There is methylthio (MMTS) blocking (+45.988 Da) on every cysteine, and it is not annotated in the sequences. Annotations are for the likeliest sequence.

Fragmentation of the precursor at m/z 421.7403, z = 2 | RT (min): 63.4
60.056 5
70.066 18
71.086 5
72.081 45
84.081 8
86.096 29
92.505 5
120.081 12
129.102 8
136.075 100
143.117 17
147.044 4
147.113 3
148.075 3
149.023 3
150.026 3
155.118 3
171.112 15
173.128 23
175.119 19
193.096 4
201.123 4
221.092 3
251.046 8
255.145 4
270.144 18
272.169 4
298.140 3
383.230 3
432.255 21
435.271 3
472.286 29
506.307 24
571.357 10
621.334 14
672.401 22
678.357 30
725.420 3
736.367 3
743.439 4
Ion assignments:
472.286  y4
86.096  immonium L/I
175.119  y1
270.144  b3
70.066  immonium P
743.439  y7
255.145  y2-NH3
272.169  y2
725.420  y7-H2O
Peptide candidates:
1. (ac)-GLGTLSPR	99%
Formula: C36H63N11O12 | Calculated mass: 841.4658 Da | Precursor mass error: +0.3 ppm | Bonds covered: 5 of 7 | Residues whose order the peaks leave open: L2-G3, L5-S6

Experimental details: Sample: Homo sapiens. Sample conditions: strain: HEK293T; material: cells (anti-FLAG immunoprecipitate); time: 48 h after transfection; extract: glycine eluate, trypsin digest. Proteins were proteolysed with trypsin. Note that the data were acquired on Q Exactive with HCD fragmentation.